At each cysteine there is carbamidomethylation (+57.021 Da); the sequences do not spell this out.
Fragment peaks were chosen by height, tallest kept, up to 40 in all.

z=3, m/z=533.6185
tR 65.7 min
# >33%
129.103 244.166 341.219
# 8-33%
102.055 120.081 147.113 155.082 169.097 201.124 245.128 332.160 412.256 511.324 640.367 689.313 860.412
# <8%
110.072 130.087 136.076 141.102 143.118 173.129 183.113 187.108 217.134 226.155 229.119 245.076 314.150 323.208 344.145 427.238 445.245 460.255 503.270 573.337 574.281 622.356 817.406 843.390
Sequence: [Carbamyl]-KPFSIEDVEVAPPK, probability 0.99
Molecular formula: C73H115N17O23
Calculated monoisotopic mass: 1597.8352 Da
Backbone bonds with an ion: 7 of 13
Protein: All-trans-retinol dehydrogenase [NAD(+)] ADH1B (ADH1B, P00325)
Species: Homo sapiens
Precursor neutral mass: 1597.834 Da
Order not fixed by the main ion series: K1-D7
Peak labels:
147.113 → y1
244.166 → y2
341.219 → y3
412.256 → y4
511.324 → y5
640.367 → y6
860.412 → b7
129.103 → y1-H2O
130.087 → y1-NH3
226.155 → y2-H2O
323.208 → y3-H2O
622.356 → y6-H2O
843.390 → b7-NH3
141.102 → internal AP-CO
169.097 → internal AP
173.129 → internal SI-CO
183.113 → internal SI-H2O
201.124 → internal SI
217.134 → internal PF-CO
229.119 → internal VE
245.076 → internal ED
245.128 → internal PF
314.150 → internal PFS-H2O
332.160 → internal PFS
344.145 → internal EDV
445.245 → internal PFSI
689.313 → internal PFSIED
102.055 → E immonium
120.081 → F immonium

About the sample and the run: Sample from Homo sapiens. Conditions of this sample: material: liver tissue; method: LC-MS/MS, Q Exactive HF. The proteins underwent trypsin digestion. Spectra were acquired by HCD fragmentation.